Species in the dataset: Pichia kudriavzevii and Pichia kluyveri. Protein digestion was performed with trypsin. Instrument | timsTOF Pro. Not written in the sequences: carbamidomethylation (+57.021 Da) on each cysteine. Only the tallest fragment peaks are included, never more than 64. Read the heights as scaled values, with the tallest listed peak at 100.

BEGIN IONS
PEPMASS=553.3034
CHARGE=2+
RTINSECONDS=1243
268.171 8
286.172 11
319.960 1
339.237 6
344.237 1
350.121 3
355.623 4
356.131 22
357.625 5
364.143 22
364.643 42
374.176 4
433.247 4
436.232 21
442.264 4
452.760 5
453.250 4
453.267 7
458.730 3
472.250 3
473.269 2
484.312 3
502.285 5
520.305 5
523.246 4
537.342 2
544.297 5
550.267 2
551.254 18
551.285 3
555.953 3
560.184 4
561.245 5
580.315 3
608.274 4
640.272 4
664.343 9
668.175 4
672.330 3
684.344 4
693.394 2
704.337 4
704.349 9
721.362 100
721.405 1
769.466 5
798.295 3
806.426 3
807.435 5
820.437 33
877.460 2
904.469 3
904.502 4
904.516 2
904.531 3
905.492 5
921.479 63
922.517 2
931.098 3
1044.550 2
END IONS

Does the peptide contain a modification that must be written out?
Yes. Modification list: deamidation on N7.

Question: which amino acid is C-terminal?
Arginine, written R.

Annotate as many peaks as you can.
286.17 b3, 436.23 y4, 442.26 b5, 537.34 b6-H2O, 544.30 prec-H2O(2+), 551.25 y5, 664.34 y6, 704.34 y7-NH3, 721.36 y7, 820.44 y8, 904.47 y9-NH3, 921.48 y9

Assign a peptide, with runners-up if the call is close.
AITVGIN[Deamidated]GFGR
Est. probability: 99%
Next best: n/a

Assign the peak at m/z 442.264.
The signal at m/z 442.264 corresponds to b5, namely the first 5 residues (AITVG), charge 1+.

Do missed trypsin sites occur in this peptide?
The peptide contains none.

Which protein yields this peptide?
Glyceraldehyde-3-phosphate dehydrogenase (DAPK24_000430, A0AAV5QXE4, Pichia kluyveri), residues 2 to 12.

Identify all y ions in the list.
y4, y5, y6, y7, y8 and y9.